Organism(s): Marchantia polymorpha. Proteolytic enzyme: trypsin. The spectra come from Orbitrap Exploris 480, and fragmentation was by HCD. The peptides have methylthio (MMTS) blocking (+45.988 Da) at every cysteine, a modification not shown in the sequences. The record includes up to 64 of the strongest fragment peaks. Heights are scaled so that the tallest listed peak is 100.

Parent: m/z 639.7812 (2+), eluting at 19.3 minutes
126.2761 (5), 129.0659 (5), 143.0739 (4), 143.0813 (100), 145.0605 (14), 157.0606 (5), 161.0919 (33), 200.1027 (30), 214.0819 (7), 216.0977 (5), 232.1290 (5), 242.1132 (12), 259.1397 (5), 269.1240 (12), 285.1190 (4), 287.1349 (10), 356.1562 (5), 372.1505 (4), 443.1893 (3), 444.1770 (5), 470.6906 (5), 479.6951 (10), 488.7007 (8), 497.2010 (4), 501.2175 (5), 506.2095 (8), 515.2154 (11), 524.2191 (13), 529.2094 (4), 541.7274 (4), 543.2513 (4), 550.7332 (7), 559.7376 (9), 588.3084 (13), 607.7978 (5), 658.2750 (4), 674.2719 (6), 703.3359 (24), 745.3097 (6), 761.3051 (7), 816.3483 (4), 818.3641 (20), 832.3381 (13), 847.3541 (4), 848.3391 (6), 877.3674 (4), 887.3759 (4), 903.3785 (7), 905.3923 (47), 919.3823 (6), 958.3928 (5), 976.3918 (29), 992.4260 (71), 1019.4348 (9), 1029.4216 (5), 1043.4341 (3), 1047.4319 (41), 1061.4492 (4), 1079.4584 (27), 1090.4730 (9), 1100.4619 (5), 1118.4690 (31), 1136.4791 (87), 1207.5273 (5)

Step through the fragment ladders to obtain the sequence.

The precursor sits at m/z 639.7812 with charge 2+, so the neutral mass is 1277.548 Da.

The y series goes from the C-terminus, and its starting value is water plus a proton (19.018):
y2 161.0919: +142.0741 = tentatively A + A
y3 232.1290: +71.0371 = A
y? 588.3084: +356.1794 = an unread stretch
y? 703.3359: +115.0275 = D
y? 818.3641: +115.0282 = D
y? 905.3923: +87.0282 = S
y? 992.4260: +87.0337 = S
y? 1079.4584: +87.0324 = S
y? 1136.4791: +57.0207 = G
y? 1207.5273: +71.0482 = A
Difference between MH+ and the last y ion: 71.03 = A

Series: b; read from: N-terminus; start: a proton (1.007):
b2 143.0813: +142.0740 = tentatively A + A
b3 200.1027: +57.0214 = G
b4 287.1349: +87.0322 = S
b? 847.3541: +560.2192 = an unread stretch
b? 1047.4319: +200.0778 = a gap, perhaps A + E
b? 1118.4690: +71.0371 = A
Remainder from the last b ion to MH+ minus water: 142.08 = tentatively A + A

Given the precursor mass, the b ion at 847.3541 and the y ion at 588.3084 break bonds that are 156.10 apart: R

Combined: AAGSSSDDR<200.0778>A<142.0741>. These steps give only the mass of each gap.

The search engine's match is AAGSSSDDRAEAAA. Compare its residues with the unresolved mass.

- AE: calculated 200.080, observed 200.0778
- AA: calculated 142.074, observed 142.0741
The whole peptide comes to 1277.548 Da, against 1277.548 measured.

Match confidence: 95%
Peak labels: b2 = 143.08, y12 = 1136.48, y10 = 992.43, y9 = 905.39, b11 = 1047.43, y2 = 161.09, b12 = 1118.47, b3 = 200.10, y11 = 1079.46, y7 = 703.34, y8 = 818.36, internal-GS = 145.06, y6 = 588.31, b11^2 = 524.22, b4-18 = 269.12, b11-18^2 = 515.22, b4 = 287.13, a12 = 1090.47, a11 = 1019.43, b12^2 = 559.74, b12-18^2 = 550.73, internal-AGS = 216.10, y3 = 232.13, internal-AG = 129.07, b5-18 = 356.16, a4 = 259.14, b12-18 = 1100.46, y13 = 1207.53, b11-18 = 1029.42, b9 = 847.35, y11-18 = 1061.45, y9-18 = 887.38, b6-18 = 443.19